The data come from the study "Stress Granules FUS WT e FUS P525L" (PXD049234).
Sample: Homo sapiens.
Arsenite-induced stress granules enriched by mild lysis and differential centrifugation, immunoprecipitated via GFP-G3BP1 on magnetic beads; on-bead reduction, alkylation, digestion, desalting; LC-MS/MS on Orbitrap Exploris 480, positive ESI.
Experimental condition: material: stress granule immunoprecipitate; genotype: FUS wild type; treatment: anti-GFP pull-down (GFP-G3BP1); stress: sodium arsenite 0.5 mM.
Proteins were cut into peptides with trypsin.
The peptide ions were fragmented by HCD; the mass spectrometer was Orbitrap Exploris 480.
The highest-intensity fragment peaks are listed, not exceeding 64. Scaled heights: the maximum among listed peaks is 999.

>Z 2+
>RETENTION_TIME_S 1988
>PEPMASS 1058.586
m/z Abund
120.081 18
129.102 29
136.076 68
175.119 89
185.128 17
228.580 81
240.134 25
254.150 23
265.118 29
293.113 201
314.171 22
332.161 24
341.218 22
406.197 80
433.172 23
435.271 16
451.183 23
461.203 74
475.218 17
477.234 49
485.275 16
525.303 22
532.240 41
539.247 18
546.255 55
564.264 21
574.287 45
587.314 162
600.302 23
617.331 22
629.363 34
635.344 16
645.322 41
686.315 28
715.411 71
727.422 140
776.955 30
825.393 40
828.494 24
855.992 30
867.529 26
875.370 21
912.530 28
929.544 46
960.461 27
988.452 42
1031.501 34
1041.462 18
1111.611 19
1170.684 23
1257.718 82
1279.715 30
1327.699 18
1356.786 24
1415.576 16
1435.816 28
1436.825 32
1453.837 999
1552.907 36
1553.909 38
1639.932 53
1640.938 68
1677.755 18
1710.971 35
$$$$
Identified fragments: y_1 +R at 175.119, y_5 at 587.314, y_6 +K at 715.411, y_7 +L at 828.494, y_8 +T at 929.544, y_10 +LQ at 1170.684, y_11 +S at 1257.718, y_11^2 at 629.363, y_12 +V at 1356.786, y_13 +P at 1453.837, y_13^2 at 727.422, y_14 +V at 1552.907, y_14^2 at 776.955, y_15 +S at 1639.932, y_16 +A at 1710.971, y_16^2 at 855.992, y_17^2 +I at 912.530, b_2 +YE at 293.113, b_3 +I at 406.197, b_4 +A at 477.234, b_5 +S at 564.264, y_13-H2O at 1435.816, y_13-NH3 at 1436.825, b_5-H2O at 546.255, b_6-H2O at 645.322, a_2 at 265.118, IA internal at 185.128, EIA internal at 314.171, PVSLQ internal at 525.303, imm. Y at 136.076, y_14 isotope at 1553.909, y_15 isotope at 1640.938
Sequences that fit:
- YEIASVPVSLQTLKPVTDR | 0.99
Modified residues: none; Elemental formula: C95H158N24O30; Theoretical neutral mass: 2115.1576 Da; Cleavages seen: 13 of 18; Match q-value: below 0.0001; Source protein: WD repeat-containing protein WRAP73 (WRAP73, Q9P2S5); Observed mass: 2115.157 Da; Residues the ladder does not order: Y1-E2, L10-Q11, P15-D18